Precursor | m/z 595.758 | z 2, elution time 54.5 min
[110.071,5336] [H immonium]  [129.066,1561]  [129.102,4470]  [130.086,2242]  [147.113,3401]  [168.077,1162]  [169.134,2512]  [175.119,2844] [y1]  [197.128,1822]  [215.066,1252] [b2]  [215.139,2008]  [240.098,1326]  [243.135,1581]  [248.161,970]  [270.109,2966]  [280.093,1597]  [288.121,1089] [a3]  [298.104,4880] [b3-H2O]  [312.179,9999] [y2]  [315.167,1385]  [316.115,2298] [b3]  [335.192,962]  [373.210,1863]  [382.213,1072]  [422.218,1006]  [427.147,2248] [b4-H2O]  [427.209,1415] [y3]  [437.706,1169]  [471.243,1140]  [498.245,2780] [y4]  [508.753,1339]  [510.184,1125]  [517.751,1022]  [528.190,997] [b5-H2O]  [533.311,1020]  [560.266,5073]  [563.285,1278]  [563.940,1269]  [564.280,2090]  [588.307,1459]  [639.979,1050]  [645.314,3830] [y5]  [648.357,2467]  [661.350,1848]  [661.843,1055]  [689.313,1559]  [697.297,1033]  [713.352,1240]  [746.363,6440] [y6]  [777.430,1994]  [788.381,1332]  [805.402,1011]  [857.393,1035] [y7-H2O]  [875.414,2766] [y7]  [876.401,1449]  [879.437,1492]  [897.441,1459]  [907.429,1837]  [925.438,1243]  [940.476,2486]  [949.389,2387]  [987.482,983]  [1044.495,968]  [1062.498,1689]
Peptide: (+27.99)-EGTETFADHR - high
Mods: formylation on the N-terminus
Chemical formula: C49H71N15O20
Calculated mass: 1189.5000 Da
From protein: Talin-1 (TLN1, Q9Y490)
Taxon: Homo sapiens
Neutral mass: 1189.501 Da
Residues whose order the peaks leave open: E1-G2

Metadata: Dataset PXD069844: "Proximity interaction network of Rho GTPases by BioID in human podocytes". The specimen is from Homo sapiens. Sample details: material: immortalized podocytes, streptavidin pulldown; treatment: BioID bait Rac1; genotype: nucleotide-free mutant. The proteins had been digested by trypsin. The experiment used Orbitrap Fusion as its mass spectrometer.